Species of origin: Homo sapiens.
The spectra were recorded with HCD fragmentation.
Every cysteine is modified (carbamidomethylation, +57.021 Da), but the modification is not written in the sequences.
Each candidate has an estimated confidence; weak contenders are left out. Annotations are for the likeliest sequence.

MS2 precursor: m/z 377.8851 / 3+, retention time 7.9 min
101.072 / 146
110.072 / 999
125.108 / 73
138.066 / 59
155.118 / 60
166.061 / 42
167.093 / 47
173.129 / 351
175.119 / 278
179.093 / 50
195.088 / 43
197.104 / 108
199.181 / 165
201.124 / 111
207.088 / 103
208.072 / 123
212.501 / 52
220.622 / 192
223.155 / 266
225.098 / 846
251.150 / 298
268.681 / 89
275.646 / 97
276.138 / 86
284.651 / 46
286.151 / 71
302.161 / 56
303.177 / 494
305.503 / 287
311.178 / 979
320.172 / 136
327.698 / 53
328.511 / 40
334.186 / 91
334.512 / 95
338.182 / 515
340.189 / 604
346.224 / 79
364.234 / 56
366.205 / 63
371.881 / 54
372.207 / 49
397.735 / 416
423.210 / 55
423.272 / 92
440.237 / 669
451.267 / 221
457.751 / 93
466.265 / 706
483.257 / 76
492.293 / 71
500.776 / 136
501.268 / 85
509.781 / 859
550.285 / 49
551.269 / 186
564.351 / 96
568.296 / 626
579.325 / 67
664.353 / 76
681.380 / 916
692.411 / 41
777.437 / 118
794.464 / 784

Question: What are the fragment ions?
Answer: y1 +R 175.119; y2 +Q 303.177; y3 +H 440.237; y3²⁺ 220.622; y4 +Q 568.296; y4²⁺ 284.651; y5 +I 681.380; y6 +L 794.464; y6²⁺ 397.735; y7²⁺ +H 466.265; y7³⁺ 311.178; y8²⁺ +S 509.781; y8³⁺ 340.189; b2 +LS 201.124; b3 +H 338.182; b4 +L 451.267; b5 +I 564.351; b6 +Q 692.411; y2-NH3 286.151; y3-NH3 423.210; y4-H2O 550.285; y4-NH3 551.269; y4-NH3²⁺ 276.138; y5-NH3 664.353; y6-NH3 777.437; y7-NH3²⁺ 457.751; y8-H2O²⁺ 500.776; y8-NH3²⁺ 501.268; b3-H2O 320.172; a2 173.129; a4 423.272; p-H2O³⁺ 371.881; p-NH3³⁺ 372.207; int(SH-CO) 197.104; int(SH-H2O) 207.088; int(HL-CO) 223.155; int(SH) 225.098; int(HL) 251.150; int(HLI) 364.234; int(HLIQ) 492.293; immonium Q 101.072; immonium H 110.072

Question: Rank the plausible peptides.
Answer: LSHLIQHQR [0.99]